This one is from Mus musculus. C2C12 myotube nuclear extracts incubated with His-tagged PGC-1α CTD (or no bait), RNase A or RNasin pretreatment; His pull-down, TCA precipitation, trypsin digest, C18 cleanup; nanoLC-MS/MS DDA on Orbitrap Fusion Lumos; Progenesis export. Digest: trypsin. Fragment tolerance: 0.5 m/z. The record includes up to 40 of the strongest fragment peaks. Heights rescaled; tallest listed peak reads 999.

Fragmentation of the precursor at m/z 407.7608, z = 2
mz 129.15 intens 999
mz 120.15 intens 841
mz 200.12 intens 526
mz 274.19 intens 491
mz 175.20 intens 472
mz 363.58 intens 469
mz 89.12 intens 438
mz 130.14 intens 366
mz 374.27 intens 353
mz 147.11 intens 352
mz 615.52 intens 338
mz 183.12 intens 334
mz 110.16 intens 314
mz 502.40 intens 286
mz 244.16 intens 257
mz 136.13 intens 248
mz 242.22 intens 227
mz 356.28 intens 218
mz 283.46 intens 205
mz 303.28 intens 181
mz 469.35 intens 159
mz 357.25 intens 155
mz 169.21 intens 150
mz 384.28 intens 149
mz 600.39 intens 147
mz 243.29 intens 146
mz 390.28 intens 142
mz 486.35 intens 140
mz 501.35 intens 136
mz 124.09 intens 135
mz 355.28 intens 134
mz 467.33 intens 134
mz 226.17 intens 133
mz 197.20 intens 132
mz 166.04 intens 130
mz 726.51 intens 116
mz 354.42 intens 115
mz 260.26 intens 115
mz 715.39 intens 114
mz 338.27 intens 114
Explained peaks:
129.15 y1-H2O
200.12 b2
374.27 y3
147.11 y1
615.52 y5
183.12 b2-NH3
244.16 y4 2+
242.22 y2-H2O
356.28 y3-H2O
260.26 y2
Rank 1: QAKLNLK, likely; else AQKLNLK, long shot
Precursor neutral mass: 813.507 Da